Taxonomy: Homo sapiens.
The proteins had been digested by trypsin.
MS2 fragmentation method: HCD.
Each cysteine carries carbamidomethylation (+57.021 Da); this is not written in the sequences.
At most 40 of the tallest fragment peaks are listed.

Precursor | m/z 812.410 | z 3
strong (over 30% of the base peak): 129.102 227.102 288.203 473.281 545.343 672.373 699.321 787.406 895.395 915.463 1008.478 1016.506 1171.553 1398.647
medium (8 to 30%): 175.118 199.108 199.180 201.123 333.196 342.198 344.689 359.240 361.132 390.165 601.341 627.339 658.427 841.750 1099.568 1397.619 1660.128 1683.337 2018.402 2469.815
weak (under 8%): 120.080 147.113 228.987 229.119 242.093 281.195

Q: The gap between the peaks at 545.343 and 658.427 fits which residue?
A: The distance between the peaks is 113.084, which fits the residue mass of leucine or isoleucine (L/I), 113.084.

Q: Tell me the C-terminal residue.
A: Arginine, written R.

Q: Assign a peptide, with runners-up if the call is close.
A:
1. GFKLVILDEADAM[Oxidation]TQDAQNALR, firm

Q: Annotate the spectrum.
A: {"175.118": "y1+", "288.203": "y2+", "359.240": "y3+", "473.281": "y4+", "601.341": "y5+", "672.373": "y6+", "787.406": "y7+", "915.463": "y8+", "1016.506": "y9+", "333.196": "b3+", "545.343": "b5+", "658.427": "b6+", "201.123": "int(LD-CO)", "229.119": "int(LD)", "120.080": "F immonium"}

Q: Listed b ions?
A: b3, b5 and b6.

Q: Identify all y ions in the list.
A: y1, y2, y3, y4, y5, y6, y7, y8 and y9.